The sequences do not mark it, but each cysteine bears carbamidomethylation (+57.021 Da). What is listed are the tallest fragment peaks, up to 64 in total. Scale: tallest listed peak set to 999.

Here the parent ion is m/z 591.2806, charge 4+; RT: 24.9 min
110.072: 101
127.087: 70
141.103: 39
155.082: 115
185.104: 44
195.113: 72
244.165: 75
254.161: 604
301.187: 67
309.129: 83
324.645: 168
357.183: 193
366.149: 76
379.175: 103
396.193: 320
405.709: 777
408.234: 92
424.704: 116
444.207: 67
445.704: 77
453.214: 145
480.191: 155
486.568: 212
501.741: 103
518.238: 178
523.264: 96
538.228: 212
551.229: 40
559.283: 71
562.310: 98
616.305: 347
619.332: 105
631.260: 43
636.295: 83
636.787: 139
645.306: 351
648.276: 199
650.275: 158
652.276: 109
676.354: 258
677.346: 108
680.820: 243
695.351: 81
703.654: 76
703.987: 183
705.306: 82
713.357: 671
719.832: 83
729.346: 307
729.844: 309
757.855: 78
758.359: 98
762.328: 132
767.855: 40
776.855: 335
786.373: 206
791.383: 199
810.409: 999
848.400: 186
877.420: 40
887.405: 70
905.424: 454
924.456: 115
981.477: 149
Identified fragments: 244.17 -> y2; 301.19 -> y3; 559.28 -> y7; 616.31 -> y8; 713.36 -> y9; 357.18 -> y9(2+); 810.41 -> y10; 405.71 -> y10(2+); 924.46 -> y11; 981.48 -> y12; 645.31 -> y16(2+); 680.82 -> y17(2+); 729.35 -> y18(2+); 486.57 -> y18(3+); 757.86 -> y19(2+); 786.37 -> y20(2+); 703.65 -> y27(3+); 254.16 -> b2; 408.23 -> b4; 562.31 -> b6; 619.33 -> b7; 676.35 -> b8; 791.38 -> b9; 396.19 -> b9(2+); 848.40 -> b10; 424.70 -> b10(2+); 905.42 -> b11; 453.21 -> b11(2+); 501.74 -> b12(2+); 719.83 -> b18(2+); 776.86 -> b19(2+); 518.24 -> b19(3+); 695.35 -> y9-18; 636.30 -> y16-18(2+); 636.79 -> y16-17(2+); 887.41 -> b11-18; 444.21 -> b11-18(2+); 767.86 -> b19-18(2+); 127.09 -> int. PG-28; 155.08 -> int. PG; 195.11 -> int. PP; 309.13 -> int. HGN; 366.15 -> int. GHGN; 110.07 -> imm(H); 703.99 -> y27(3+) iso1; 729.84 -> y18(2+) iso1; 758.36 -> y19(2+) iso1
First choice: PRPGPGGGN(deam)GGPAGGGHGNPPGGGGSGPK (0.99)
Modified residues: deamidation on N9
Elemental formula: C97H148N36O34
Calculated mass: 2361.0959 Da
Mass error: -1.1 ppm
Intensity explained: 84%
Neutral mass: 2361.093 Da

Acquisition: The sample originates from Homo sapiens. Spectra were acquired by HCD fragmentation.